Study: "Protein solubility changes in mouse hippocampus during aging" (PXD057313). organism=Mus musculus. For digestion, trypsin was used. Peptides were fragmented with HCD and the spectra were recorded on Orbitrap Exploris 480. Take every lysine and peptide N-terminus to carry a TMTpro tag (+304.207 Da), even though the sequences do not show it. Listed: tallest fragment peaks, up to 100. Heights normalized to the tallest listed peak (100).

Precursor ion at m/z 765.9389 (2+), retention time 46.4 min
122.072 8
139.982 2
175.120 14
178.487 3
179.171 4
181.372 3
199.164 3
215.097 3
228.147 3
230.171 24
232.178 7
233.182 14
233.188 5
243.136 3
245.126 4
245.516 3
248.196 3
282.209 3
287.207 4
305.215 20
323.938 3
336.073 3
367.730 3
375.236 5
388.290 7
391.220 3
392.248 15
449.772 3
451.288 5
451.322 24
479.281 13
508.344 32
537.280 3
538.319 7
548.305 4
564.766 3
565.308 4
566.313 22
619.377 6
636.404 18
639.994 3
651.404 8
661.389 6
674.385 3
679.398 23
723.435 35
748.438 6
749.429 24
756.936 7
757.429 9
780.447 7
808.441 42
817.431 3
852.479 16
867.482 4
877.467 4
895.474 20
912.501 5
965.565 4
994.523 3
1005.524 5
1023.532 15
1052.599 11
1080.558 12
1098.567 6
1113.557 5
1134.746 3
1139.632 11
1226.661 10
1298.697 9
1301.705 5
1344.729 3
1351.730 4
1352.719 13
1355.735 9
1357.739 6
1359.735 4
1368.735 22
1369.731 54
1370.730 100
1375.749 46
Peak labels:
808.441: b5
723.435: y4
508.344: y2
451.322: y1
679.398: b4
566.313: b3
895.474: b6
305.215: whole tag
636.404: y3
852.479: y5
1023.532: b7
392.248: b1
479.281: b2
1080.558: b8
1139.632: y8
1052.599: y7
757.429: p-NH3(2+)
651.404: a4
756.936: p-H2O(2+)
538.319: a3
780.447: a5
661.389: b4-H2O
619.377: y3-NH3
1005.524: b7-H2O
451.288: a2
965.565: y6
877.467: b6-H2O
548.305: b3-H2O
867.482: a6
243.136: LE internal
Assignment: SSSLESQGK (prob. 0.99)
Modified residues: only the fixed ones
Elemental formula: C52[13C]14H113N13[15N]4O23
Monoisotopic mass: 1529.8546 Da
Precursor error: +5.6 ppm
Intensity explained: 45%